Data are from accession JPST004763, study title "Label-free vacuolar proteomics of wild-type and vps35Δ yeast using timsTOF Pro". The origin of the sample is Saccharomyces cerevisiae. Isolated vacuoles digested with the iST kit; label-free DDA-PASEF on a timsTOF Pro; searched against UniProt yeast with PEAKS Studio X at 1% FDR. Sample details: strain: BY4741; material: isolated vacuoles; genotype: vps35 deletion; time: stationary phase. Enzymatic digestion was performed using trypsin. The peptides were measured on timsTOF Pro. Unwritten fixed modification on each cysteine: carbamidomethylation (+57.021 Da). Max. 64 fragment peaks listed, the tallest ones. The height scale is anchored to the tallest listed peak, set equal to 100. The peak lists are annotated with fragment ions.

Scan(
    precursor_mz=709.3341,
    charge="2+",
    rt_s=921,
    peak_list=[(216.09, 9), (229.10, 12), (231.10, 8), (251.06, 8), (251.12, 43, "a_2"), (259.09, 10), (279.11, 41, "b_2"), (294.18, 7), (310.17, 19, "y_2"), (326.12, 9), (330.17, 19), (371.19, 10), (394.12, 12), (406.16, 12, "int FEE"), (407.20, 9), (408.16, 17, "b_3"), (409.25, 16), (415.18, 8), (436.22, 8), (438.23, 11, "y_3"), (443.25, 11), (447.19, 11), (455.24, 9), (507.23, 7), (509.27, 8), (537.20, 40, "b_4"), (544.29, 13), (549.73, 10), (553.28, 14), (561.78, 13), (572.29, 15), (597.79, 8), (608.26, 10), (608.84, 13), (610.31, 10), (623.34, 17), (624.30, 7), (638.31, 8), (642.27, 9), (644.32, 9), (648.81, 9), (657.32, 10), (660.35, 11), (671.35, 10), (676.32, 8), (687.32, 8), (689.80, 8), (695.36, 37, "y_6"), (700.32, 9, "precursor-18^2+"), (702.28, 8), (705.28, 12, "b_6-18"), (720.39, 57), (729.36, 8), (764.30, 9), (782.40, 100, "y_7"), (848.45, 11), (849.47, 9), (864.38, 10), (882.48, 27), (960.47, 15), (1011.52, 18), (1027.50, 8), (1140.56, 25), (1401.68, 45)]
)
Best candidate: MFEEVSGSIQYK, 99%
Modified residues: none; Chemical formula: C63H96N14O21S; Mass error: -4.1 ppm; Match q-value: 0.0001; Organism: Saccharomyces cerevisiae; Measured neutral mass: 1416.654 Da